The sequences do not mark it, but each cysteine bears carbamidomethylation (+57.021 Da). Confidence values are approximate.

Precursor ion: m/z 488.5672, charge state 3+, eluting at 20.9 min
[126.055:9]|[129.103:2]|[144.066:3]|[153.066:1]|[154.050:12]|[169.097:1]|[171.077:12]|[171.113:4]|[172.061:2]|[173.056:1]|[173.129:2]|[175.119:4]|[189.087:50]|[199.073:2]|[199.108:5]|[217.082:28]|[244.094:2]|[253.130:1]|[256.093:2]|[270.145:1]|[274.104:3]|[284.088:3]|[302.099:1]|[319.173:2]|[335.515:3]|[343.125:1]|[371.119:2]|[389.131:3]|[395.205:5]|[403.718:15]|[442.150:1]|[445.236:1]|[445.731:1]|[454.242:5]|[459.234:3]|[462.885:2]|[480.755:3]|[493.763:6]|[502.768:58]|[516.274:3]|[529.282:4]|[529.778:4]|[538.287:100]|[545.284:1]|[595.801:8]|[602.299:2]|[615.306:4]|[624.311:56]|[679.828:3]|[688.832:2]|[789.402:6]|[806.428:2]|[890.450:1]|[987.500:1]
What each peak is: int. AP 169.097 | int. PT-CO 171.113 | int. GD 173.056 | y1 175.119 | a2 189.087 | b2-H2O 199.073 | int. PT 199.108 | b2 217.082 | int. GDA 244.094 | b3-H2O 256.093 | int. APT 270.145 | b3 274.104 | int. EGD-H2O 284.088 | int. EGD 302.099 | y3 319.173 | b4-H2O 371.119 | b4 389.131 | y7-NH3²⁺ 395.205 | y7²⁺ 403.718 | y8-H2O²⁺ 445.236 | y8-NH3²⁺ 445.731 | y8²⁺ 454.242 | y9-H2O²⁺ 493.763 | y9²⁺ 502.768 | y10-H2O²⁺ 529.282 | y10-NH3²⁺ 529.778 | y10²⁺ 538.287 | y5-NH3 545.284 | y11²⁺ 595.801 | y12-H2O²⁺ 615.306 | y12²⁺ 624.311 | y13-H2O²⁺ 679.828 | y13²⁺ 688.832 | y7-NH3 789.402 | y7 806.428 | y8-NH3 890.450 | y9-NH3 987.500
ID: SEGDAPTPFSRGSR 0.99
Mods: none | Calculated mass: 1462.6801 Da | Error: -0.2 ppm | Explained intensity: 87%

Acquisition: Fragmentation = HCD. Sample: chemically synthesised peptides.